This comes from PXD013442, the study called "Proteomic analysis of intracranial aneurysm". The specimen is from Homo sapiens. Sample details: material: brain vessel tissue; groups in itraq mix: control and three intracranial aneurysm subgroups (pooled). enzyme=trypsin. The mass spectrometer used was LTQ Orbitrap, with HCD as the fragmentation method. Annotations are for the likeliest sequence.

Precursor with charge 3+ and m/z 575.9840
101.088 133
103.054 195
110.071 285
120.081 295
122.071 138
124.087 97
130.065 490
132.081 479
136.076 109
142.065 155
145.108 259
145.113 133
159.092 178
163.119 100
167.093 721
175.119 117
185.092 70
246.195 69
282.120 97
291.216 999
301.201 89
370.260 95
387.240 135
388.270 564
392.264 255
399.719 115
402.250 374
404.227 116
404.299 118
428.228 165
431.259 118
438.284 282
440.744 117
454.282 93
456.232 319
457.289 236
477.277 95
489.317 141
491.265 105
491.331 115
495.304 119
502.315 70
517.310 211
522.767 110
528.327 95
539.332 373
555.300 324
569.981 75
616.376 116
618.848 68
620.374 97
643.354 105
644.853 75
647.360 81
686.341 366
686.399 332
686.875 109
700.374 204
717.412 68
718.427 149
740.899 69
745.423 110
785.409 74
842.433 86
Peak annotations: y1 = 291.216; y3 = 539.332; y4 = 686.399; imm(F) = 120.081; imm(H) = 110.071; y2 = 438.284; whole tag = 145.108; b4 = 517.310; a4 = 489.317; y5 2+ = 440.744; b3 = 404.227; b5 = 616.376; b6 = 745.423; y6 2+ = 491.265; precursor-H2O 3+ = 569.981; y11 2+ = 740.899
Likeliest peptide: [iTRAQ4plex]-TTGIVETH[Carbamidomethyl]FTFK[iTRAQ4plex]
Confidence in the match: 0.90
Modifications: an iTRAQ 4-plex tag on the N-terminus, carbamidomethylation on H8 and an iTRAQ 4-plex tag on K12; Calculated mass: 1724.9341 Da; Error: -2.3 ppm; Cleavages seen: 10 of 11; Observed mass: 1724.930 Da; Stretches of unproven order: T2-G3